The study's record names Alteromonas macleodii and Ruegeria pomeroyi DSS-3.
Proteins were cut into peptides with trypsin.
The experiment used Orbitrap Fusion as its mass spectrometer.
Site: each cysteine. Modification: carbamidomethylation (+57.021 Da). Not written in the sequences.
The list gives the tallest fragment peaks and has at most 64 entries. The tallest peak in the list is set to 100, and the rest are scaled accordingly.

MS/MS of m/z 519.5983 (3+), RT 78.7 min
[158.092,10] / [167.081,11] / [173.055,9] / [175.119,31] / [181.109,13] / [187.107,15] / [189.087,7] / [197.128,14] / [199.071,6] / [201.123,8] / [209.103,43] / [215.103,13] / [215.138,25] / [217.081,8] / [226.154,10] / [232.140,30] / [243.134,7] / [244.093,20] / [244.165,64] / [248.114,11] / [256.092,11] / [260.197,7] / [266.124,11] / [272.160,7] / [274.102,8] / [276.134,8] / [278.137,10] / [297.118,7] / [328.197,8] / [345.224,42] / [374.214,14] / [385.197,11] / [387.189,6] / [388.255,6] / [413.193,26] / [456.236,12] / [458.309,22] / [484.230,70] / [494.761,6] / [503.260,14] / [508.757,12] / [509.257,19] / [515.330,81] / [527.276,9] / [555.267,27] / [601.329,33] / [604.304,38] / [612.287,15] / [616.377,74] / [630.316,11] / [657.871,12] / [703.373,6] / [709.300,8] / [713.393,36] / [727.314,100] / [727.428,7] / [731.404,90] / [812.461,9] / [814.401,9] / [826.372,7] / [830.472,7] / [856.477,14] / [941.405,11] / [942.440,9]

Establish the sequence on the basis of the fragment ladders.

The neutral mass is 1555.773 Da for the 3+ precursor at m/z 519.5983.

The y series is read from the C-terminus and starts from water plus a proton (19.018):
y1 175.119: +156.101 = R
y2 232.140: +57.021 = G
y3 345.224: +113.084 = L/I
y4 458.309: +113.085 = L/I
y5 515.330: +57.021 = G
y6 616.377: +101.047 = T
y7 731.404: +115.027 = D
y8 830.472: +99.068 = V
Beyond the last y ion, up to the whole peptide (MH+): 726.31 = residues left unassigned

b series, read from the N-terminus, beginning at a proton (1.007):
b2 209.103: +208.096 = a gap consistent with A + H
b3 266.124: +57.021 = G
b4 413.193: +147.069 = F
b5 484.230: +71.037 = A
b6 555.267: +71.037 = A
b7 612.287: +57.020 = G
b8 727.314: +115.027 = D
b10 941.405: +214.091 = a gap consistent with D + V

Together the steps give <208.096>GFAAGDVDTGLLGR, with each open stretch written as its mass. Leu and Ile weigh the same, so both are written L.

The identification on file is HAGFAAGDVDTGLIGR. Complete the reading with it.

- HA: calculated 208.096, observed 208.096
The peptide's calculated mass is 1555.774 Da.

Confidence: confident, 99%
Ion assignments: y1-NH3 at 158.092, GD internal at 173.055, y1 at 175.119, a2 at 181.109, DV-CO internal at 187.107, DT-CO internal at 189.087, DT-H2O internal at 199.071, b2 at 209.103, DV internal at 215.103, DT internal at 217.081, y2 at 232.140, AGD internal at 244.093, b3-H2O at 248.114, DTG-H2O internal at 256.092, b3 at 266.124, TGL internal at 272.160, DTG internal at 274.102, AGF internal at 276.134, b6++ at 278.137, y3-NH3 at 328.197, y3 at 345.224, a4 at 385.197, DTGL internal at 387.189, b4 at 413.193, a5 at 456.236, y4 at 458.309, b5 at 484.230, y5 at 515.330, a6 at 527.276, b6 at 555.267, b7 at 612.287, y6 at 616.377, b8-H2O at 709.300, y7-H2O at 713.393, b8 at 727.314, y7 at 731.404, y8-H2O at 812.461, y8 at 830.472, b10 at 941.405